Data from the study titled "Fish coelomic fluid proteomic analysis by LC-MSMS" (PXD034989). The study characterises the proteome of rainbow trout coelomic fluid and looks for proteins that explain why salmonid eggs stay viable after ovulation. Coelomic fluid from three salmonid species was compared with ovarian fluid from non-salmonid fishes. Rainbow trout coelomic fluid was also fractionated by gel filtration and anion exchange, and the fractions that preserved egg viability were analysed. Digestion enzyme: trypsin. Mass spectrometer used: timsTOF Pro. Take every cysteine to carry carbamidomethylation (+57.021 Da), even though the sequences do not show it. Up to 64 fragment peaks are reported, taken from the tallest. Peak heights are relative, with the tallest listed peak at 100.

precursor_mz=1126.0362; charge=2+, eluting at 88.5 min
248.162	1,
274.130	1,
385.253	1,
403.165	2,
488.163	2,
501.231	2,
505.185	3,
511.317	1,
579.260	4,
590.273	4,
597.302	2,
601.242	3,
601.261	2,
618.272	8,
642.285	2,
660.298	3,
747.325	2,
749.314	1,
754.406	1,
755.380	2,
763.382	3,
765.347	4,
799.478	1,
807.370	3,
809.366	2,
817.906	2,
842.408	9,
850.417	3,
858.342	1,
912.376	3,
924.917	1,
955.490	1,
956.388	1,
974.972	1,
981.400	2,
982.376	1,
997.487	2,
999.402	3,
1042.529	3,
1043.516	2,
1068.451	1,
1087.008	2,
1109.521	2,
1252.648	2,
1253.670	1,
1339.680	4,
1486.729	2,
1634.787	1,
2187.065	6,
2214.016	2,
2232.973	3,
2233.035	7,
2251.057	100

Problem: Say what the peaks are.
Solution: y(2) 248.162, y(5) 597.302, y(7) 755.380, y(8) 842.408, y(9) 955.490, y(10) 1042.529, y(12) 1252.648, y(13) 1339.680, y(14) 1486.729, b(5) 505.185, b(6) 618.272, b(7) 765.347, b(8) 912.376, b(9) 999.402, b(5)-17 488.163, b(6)-17 601.242, b(7)-18 747.325, b(9)-18 981.400, b(9)-17 982.376, a(6) 590.273, p 2251.057

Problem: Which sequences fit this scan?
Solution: SSESNIFM[Oxidation]SPISISSAFAMTK (very strong, 99%)
Likely interfering peptide: DMGVVSAFGDSADFSAISEDTK, charge 2, m/z 1125.00; its peaks: b(4) 403.165, y(5) 579.260, b(7) 660.298, y(7) 763.382, b(8) 807.370, y(8) 850.417, y(9) 997.487